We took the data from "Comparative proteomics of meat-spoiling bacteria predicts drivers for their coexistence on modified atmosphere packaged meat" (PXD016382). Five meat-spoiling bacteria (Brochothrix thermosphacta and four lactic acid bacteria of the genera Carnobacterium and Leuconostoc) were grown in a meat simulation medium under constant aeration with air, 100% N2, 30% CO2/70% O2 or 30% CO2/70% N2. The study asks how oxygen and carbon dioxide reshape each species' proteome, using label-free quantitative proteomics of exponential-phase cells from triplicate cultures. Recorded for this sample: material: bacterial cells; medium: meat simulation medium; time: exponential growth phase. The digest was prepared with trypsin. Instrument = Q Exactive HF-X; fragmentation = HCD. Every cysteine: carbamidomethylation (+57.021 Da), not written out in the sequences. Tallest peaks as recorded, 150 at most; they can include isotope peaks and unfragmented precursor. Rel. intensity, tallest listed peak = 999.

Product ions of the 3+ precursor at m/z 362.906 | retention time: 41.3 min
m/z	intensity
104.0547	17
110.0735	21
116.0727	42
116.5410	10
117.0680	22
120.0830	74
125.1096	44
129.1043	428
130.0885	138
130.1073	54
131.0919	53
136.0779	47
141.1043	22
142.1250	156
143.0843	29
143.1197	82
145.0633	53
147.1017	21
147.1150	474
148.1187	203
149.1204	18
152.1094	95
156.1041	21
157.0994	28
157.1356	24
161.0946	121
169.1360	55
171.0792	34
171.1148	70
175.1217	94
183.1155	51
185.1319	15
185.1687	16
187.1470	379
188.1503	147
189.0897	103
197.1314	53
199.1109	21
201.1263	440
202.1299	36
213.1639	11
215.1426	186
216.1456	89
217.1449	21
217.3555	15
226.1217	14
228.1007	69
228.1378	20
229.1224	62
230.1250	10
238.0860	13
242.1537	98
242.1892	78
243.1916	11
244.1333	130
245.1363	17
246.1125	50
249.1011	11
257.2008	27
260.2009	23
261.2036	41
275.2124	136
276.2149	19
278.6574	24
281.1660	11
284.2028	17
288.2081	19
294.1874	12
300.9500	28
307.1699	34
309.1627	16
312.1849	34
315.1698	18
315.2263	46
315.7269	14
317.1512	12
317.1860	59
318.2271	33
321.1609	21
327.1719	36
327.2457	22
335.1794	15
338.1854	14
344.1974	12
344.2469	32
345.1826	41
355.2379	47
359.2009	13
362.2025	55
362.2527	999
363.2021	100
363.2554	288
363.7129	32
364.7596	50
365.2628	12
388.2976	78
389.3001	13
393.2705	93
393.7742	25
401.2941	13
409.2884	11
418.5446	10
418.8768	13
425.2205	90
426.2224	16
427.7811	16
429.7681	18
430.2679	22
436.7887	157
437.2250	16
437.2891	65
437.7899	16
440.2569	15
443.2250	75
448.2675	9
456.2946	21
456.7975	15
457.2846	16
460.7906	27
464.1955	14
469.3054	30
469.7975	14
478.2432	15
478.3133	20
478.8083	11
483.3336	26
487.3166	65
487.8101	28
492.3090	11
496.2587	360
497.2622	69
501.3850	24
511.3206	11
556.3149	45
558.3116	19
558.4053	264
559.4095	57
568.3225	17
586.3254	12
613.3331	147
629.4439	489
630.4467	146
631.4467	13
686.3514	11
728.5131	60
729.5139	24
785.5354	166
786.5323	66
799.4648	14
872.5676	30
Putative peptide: LTSGVAGLLKK (near certain, 99%)
Mods: none; Elemental formula: C49H91N13O14; Explained intensity: 44%; Bond coverage: 10 of 10; Source protein: Dihydrolipoyl dehydrogenase (lpdA, A0A1D2LH46); Protein positions: 99-109; Organism: Brochothrix thermosphacta; Measured neutral mass: 1085.696 Da
Peak labels: 147.1150: y1, 275.2124: y2, 388.2976: y3, 501.3850: y4, 558.4053: y5, 629.4439: y6, 315.2263: y6++, 728.5131: y7, 364.7596: y7++, 785.5354: y8, 393.2705: y8++, 872.5676: y9, 436.7887: y9++, 487.3166: y10++, 215.1426: b2, 359.2009: b4, 586.3254: b7, 129.1043: y1-H2O, 130.0885: y1-NH3, 257.2008: y2-H2O, 427.7811: y9-H2O++, 197.1314: b2-H2O, 440.2569: b5-H2O, 568.3225: b7-H2O, 187.1470: a2, 226.1217: internal SGV-H2O, 228.1007: internal TSG-H2O, 228.1378: internal GVA, 242.1537: internal AGL, 244.1333: internal SGV, 246.1125: internal TSG, 284.2028: internal GLL, 315.1698: internal SGVA, 345.1826: internal TSGV, 355.2379: internal AGLL, 130.1073: y1-H2O M+1, 245.1363: internal SGV M+1, 276.2149: y2 M+1, 315.7269: y6++ M+1, 365.2628: y7++ M+1, 389.3001: y3 M+1, 393.7742: y8++ M+1, 437.2891: y9++ M+1, 437.7899: y9++ M+2, 559.4095: y5 M+1, 630.4467: y6 M+1, 631.4467: y6 M+2, 729.5139: y7 M+1, 786.5323: y8 M+1